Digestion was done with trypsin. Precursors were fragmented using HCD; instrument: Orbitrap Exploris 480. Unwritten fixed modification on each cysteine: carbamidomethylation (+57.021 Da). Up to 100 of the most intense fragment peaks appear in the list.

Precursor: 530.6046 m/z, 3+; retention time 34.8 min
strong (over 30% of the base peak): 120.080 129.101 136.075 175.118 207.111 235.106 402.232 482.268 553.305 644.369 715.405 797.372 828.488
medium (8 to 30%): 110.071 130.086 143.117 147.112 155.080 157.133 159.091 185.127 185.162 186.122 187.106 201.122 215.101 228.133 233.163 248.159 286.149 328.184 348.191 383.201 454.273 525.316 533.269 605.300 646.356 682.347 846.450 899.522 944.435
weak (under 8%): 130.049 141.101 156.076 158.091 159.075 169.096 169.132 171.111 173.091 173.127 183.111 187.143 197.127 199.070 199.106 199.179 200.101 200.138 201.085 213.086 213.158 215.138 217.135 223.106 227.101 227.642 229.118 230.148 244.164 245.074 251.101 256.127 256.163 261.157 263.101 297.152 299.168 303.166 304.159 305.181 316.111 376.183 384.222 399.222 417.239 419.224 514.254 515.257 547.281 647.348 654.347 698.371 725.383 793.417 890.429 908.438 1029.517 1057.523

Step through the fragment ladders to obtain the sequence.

With a charge of 3+, the precursor at m/z 530.6046 amounts to 1588.792 Da as a neutral molecule.

Take water plus a proton (19.018) as the start and read the y series from the C-terminus:
y1 147.112: +128.094 = K
y2 248.159: +101.047 = T
y3 305.181: +57.022 = G
y4 402.232: +97.051 = P
y5 533.269: +131.037 = M
y6 646.356: +113.087 = L/I
y7 793.417: +147.061 = F
Subtract the last y ion from the whole peptide (MH+): 796.38 = an unresolved gap

b ladder, read from the N-terminal end, beginning with a proton (1.007):
b2 286.149: +285.142 = possibly E + R, or V + W
b3 383.201: +97.052 = P
b4 482.268: +99.067 = V
b5 553.305: +71.037 = A
b6 682.347: +129.042 = E
b7 797.372: +115.025 = D
b8 944.435: +147.063 = F
b9 1057.523: +113.088 = L/I

What the steps support is [285.142]PVAEDFLMPGTK; they leave the rest open. L = Leu or Ile.

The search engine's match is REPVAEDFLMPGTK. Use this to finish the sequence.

Gap 285.142 -> RE (285.144)
Calculated mass 1588.792 Da; observed 1588.792 Da.

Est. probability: 99%
Peak labels: 120.080 [F immonium], 129.101 [y1-H2O], 130.086 [y1-NH3], 147.112 [y1], 230.148 [y2-H2O], 248.159 [y2], 256.127 [PGT internal], 286.149 [b2], 305.181 [y3], 316.111 [AED internal], 376.183 [DFL internal], 383.201 [b3], 384.222 [y4-H2O], 402.232 [y4], 454.273 [a4], 482.268 [b4], 515.257 [y5-H2O], 533.269 [y5], 553.305 [b5], 646.356 [y6], 682.347 [b6], 793.417 [y7], 797.372 [b7], 890.429 [y8-H2O], 944.435 [b8], 1057.523 [b9]